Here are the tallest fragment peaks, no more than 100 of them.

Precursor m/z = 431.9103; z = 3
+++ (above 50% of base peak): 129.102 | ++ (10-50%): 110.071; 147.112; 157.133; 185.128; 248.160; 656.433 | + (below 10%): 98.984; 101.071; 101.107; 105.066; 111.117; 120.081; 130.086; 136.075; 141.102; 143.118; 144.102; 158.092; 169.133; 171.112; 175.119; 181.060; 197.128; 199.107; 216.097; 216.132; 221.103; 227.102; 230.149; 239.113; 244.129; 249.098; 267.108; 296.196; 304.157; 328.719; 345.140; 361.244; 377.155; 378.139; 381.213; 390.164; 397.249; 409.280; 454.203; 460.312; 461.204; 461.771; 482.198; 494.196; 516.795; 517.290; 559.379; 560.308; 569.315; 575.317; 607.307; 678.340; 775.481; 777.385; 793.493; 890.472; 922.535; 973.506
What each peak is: imm(Q) at 101.071 | imm(K) at 101.107 | imm(H) at 110.071 | a1 at 129.102 | y1-NH3 at 130.086 | y1 at 147.112 | int(PV-CO) at 169.133 | int(PV) at 197.128 | int(SQ) at 216.097 | a2 at 216.132 | y2-H2O at 230.149 | int(EH-CO) at 239.113 | b2 at 244.129 | y2 at 248.160 | int(EH-H2O) at 249.098 | int(EH) at 267.108 | int(PVV) at 296.196 | y6^2 at 328.719 | int(SQE) at 345.140 | y3 at 361.244 | y7^2 at 397.249 | int(PVVL) at 409.280 | y4 at 460.312 | y8^2 at 461.771 | int(SQEH) at 482.198 | y9-H2O^2 at 516.795 | y9-NH3^2 at 517.290 | y5 at 559.379 | y10-H2O^2 at 560.308 | y10^2 at 569.315 | y6 at 656.433 | y7-H2O at 775.481 | y7 at 793.493 | y8 at 922.535
Possible peptides:
* (cam)-VSQEHPVVLTK (0.90)
Modified residues: carbamidomethylation on the N-terminus; Measured neutral mass: 1292.709 Da

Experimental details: Sample details: material: liver. Digestion: trypsin. Peptides were fragmented with HCD.